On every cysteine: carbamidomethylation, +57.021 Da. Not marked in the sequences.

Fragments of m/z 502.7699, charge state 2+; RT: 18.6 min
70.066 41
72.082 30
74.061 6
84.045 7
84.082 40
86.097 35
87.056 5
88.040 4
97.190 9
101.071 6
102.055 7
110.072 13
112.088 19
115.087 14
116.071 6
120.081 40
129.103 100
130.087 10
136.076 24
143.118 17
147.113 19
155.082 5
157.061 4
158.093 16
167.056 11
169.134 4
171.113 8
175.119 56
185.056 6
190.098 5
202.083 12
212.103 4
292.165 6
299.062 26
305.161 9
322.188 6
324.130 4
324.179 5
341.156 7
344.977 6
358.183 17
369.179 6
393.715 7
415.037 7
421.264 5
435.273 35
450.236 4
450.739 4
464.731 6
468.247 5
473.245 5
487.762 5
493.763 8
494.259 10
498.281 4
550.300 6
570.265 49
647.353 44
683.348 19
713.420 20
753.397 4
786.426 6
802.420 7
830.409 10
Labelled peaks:
ion	m/z
y1 +R	175.119
y2 +F	322.188
y3 +L	435.273
y4 +D	550.300
y5 +P	647.353
y5 2+	324.179
b2 +SN	202.083
b3 +R	358.183
b5 +PD	570.265
b6 +L	683.348
y1-NH3	158.093
y2-NH3	305.161
y6-NH3	786.426
y6-NH3 2+	393.715
y7-NH3 2+	450.739
b2-NH3	185.056
b3-NH3	341.156
precursor-H2O 2+	493.763
precursor-NH3 2+	494.259
Imm-P	70.066
Imm-L/I	86.097
Imm-N	87.056
Imm-D	88.040
Imm-R-NH3	112.088
Imm-F	120.081
Interpretation: SNRPDLFR [almost certain, 99%]
Mods: none
Elemental formula: C43H69N15O13
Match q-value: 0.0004
Source protein: Transferrin (Tsf, A0A2Z6FI57)
Position in protein: 673-680
Precursor neutral mass: 1003.525 Da
Cleavage: one end was not made by the enzyme
Residues whose order the peaks leave open: S1-N2

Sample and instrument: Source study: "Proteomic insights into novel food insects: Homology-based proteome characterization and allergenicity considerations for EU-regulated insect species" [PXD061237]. Sample conditions: material: dried whole insect powder. Digestion: trypsin. What were the spectra measured on? Q Exactive HF.